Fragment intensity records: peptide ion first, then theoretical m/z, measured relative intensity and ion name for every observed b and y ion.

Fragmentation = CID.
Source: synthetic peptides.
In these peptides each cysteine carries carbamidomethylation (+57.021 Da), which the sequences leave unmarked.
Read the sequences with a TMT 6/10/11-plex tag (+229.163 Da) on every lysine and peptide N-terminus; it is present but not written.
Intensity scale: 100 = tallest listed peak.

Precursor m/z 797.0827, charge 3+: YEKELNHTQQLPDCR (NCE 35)
335.1496 74 y_2
393.2336 2 b_1
440.2707 2 b_3 2+
504.7920 6 b_4 2+
522.2761 4 b_2
547.2293 16 y_4
561.3340 6 b_5 2+
577.7722 4 y_9 2+
618.3555 17 b_6 2+
634.7936 1 y_10 2+
660.3134 5 y_5
686.8849 19 b_7 2+
691.3357 8 y_11 2+
737.4088 9 b_8 2+
755.8570 12 y_12 2+
788.3719 11 y_6
801.4380 7 b_9 2+
865.4673 43 b_10 2+
879.5340 2 b_3
916.4305 8 y_7
922.0093 61 b_11 2+
934.4860 8 y_13 2+
970.5357 2 b_12 2+
999.0073 3 y_14 2+
1008.5766 6 b_4
1017.4782 9 y_8
1028.0492 100 b_13 2+
1108.0646 8 b_14 2+
1121.6606 4 b_5
1154.5371 5 y_9
1235.7036 6 b_6
1268.5801 3 y_10
1372.7626 2 b_7
1381.6641 1 y_11
1473.8102 1 b_8

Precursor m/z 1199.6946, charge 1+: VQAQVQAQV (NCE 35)
457.2972 14 b_2
528.3343 14 b_3
656.3929 55 b_4
755.4613 66 b_5
871.4632 3 y_8
883.5199 86 b_6
954.5570 79 b_7
1082.6156 100 b_8

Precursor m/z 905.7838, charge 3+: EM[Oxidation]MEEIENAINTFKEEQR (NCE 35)
303.1775 25 y_2
697.3855 25 y_9 2+
766.3313 25 b_4
789.9255 50 y_11 2+
895.3739 50 b_5
975.5101 25 y_14 2+
1008.4579 25 b_6
1040.0314 25 y_15 2+
1105.5516 25 y_16 2+
1137.5005 25 b_7
1166.6367 25 y_7
1207.0870 100 b_16 2+
1271.1163 25 b_17 2+
1280.6797 100 y_8
1435.6647 25 b_10